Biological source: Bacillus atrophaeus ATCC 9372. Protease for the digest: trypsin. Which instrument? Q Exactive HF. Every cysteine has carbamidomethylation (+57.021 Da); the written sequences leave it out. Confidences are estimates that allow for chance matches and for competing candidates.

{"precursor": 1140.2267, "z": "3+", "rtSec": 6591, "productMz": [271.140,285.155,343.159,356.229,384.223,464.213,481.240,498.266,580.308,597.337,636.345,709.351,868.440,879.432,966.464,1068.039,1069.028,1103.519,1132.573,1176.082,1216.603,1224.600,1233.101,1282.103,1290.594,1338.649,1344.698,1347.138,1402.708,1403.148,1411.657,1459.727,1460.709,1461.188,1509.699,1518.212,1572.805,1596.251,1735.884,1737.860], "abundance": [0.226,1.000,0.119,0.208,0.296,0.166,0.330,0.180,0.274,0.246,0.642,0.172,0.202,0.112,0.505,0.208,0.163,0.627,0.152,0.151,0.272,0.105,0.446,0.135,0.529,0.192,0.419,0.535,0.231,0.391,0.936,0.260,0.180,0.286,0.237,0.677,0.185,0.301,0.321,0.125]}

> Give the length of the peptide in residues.
The peptide has 29 residues.

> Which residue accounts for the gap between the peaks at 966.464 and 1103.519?
Taking the difference yields 137.055, in agreement with histidine (H), residue mass 137.059.

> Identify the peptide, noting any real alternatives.
NLGVNVELDNSEWNVYIDKLHSQDYQIGR (firm)

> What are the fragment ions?
y(5) (636.345); y(7) (879.432); y(8) (966.464); y(9) (1103.519); y(10) (1216.603); y(11) (1344.698); y(12) (1459.727); y(13) (1572.805); y(14) (1735.884); y(14)²⁺ (868.440); y(17)²⁺ (1068.039); y(18)²⁺ (1132.573); y(19)²⁺ (1176.082); y(20)²⁺ (1233.101); y(21)²⁺ (1290.594); y(22)²⁺ (1347.138); y(23)²⁺ (1411.657); y(24)²⁺ (1461.188); y(25)²⁺ (1518.212); y(27)²⁺ (1596.251); b(3) (285.155); b(4) (384.223); b(5) (498.266); b(6) (597.337); y(20)-NH3²⁺ (1224.600); y(21)-NH3²⁺ (1282.103); y(22)-NH3²⁺ (1338.649); y(23)-NH3²⁺ (1403.148); y(25)-NH3²⁺ (1509.699); b(5)-NH3 (481.240); b(6)-NH3 (580.308); b(7)-NH3 (709.351); a(4) (356.229); int(GVN) (271.140); int(NVE) (343.159)

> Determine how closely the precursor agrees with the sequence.
Error in ppm: -0.2 (calculated m/z 1140.2269).

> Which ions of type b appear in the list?
b3, b4, b5 and b6.